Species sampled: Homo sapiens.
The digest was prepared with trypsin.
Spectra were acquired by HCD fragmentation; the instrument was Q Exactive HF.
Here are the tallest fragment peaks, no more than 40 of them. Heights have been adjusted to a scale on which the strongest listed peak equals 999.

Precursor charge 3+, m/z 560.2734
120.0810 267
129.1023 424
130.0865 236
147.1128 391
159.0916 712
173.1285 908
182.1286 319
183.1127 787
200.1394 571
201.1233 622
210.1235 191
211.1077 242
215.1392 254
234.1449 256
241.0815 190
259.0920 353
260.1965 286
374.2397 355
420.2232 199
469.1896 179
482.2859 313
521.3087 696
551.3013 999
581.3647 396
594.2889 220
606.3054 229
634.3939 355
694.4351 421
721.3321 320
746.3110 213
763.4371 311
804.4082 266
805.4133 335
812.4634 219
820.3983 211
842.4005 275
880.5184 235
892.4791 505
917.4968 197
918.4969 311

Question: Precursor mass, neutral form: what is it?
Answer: A neutral mass of 1677.798 Da follows from (m/z − 1.00728) × 3.

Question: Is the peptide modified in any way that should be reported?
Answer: The answer is no.

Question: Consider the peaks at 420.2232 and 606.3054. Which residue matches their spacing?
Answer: Gap 186.0822: tryptophan (W), residue mass 186.0793.

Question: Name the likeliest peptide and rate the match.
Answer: TEKEEEIVDWWSK
Posterior probability: 99%
Alternatives: -

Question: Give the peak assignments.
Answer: [(129.1023, "y1-H2O"), (130.0865, "y1-NH3"), (147.1128, "y1"), (159.0916, "imm W"), (234.1449, "y2"), (420.2232, "y3"), (606.3054, "y4"), (721.3321, "y5"), (746.3110, "b6"), (820.3983, "y6")]

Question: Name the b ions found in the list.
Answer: b6.

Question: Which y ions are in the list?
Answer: y1, y2, y3, y4, y5 and y6.

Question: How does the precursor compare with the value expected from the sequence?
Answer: The computed m/z is 560.2701; the error is therefore +5.8 ppm.

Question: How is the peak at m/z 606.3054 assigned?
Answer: It is y4 at m/z 606.3054: the last 4 residues (WWSK), charge 1+.